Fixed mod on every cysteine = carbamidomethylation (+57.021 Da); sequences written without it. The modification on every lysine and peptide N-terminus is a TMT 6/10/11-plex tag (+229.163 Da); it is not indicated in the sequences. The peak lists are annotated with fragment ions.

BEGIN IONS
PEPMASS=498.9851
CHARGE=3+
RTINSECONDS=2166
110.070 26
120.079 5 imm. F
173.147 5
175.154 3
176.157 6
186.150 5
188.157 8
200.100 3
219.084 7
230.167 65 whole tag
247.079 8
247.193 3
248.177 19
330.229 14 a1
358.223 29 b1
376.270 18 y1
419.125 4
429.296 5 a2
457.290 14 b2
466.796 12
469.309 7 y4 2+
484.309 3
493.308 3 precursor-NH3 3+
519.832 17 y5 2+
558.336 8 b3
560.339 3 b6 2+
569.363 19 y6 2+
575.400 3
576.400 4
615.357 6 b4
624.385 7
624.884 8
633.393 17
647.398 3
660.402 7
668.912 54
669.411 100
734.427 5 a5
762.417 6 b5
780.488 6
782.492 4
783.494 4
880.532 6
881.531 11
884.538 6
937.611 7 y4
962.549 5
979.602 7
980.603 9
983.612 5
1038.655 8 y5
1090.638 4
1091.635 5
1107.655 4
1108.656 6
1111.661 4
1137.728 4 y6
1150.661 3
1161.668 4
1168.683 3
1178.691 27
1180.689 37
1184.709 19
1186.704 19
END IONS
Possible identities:
* QVTGFKK [very high, 99%]
Modified residues: only the fixed ones
Molecular formula: C61[13C]12H122N13[15N]3O16
Theoretical neutral mass: 1493.9538 Da
Precursor mass error: -13.6 ppm
Intensity explained: 32%
Bonds covered: 6 of 6
Protein: Sorting nexin-18 (Snx18, Q91ZR2)
Position in protein: 446-452
Observed mass: 1493.933 Da
Residues whose order the peaks leave open: none

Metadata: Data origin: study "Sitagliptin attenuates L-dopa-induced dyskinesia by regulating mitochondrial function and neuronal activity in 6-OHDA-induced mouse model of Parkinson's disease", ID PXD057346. The sample was obtained from Mus musculus. Sample conditions: run type: fraction series; material: striatum; mixed conditions: vehicle + L-dopa and sitagliptin + L-dopa; fraction: fraction 01. Digestion enzyme: trypsin. Spectra from Orbitrap Exploris 240, fragmentation method HCD.